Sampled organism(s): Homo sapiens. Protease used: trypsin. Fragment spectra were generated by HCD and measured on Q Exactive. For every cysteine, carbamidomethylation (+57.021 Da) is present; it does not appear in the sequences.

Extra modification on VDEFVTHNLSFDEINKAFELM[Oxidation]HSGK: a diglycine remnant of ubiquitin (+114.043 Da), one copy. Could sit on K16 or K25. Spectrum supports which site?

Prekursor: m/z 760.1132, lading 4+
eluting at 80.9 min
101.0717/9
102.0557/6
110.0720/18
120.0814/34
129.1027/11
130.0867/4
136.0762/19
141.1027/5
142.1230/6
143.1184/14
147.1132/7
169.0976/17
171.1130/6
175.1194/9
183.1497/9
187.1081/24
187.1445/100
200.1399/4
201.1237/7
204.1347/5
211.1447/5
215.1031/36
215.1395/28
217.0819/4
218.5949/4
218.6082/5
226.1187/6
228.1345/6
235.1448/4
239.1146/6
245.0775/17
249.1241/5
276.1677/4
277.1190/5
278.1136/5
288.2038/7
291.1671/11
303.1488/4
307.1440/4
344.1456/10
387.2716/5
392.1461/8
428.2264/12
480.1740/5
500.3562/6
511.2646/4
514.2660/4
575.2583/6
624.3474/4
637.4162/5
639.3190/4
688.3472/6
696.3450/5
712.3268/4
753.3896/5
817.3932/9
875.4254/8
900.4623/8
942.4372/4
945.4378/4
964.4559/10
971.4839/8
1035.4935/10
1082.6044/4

The modification must be on K16, not on K25, to fit y3 at 291.1671, y4 at 428.2264 and y8 at 964.4559. The modification is on K16: VDEFVTHNLSFDEINK[GG]AFELM[Oxidation]HSGK.

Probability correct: 99%
Identified fragments:
  147.1132 y1
  204.1347 y2
  291.1671 y3
  428.2264 y4
  575.2583 y5
  688.3472 y6
  817.3932 y7
  964.4559 y8
  1035.4935 y9
  639.3190 y10^2
  696.3450 y11^2
  215.1031 b2
  344.1456 b3
  942.4372 b8
  945.4378 b23^3
  129.1027 y1-18
  130.0867 y1-17
  511.2646 y5-64
  624.3474 y6-64
  753.3896 y7-64
  900.4623 y8-64
  187.1081 a2
  392.1461 internal DEF
  102.0557 immonium E
  110.0720 immonium H
  120.0814 immonium F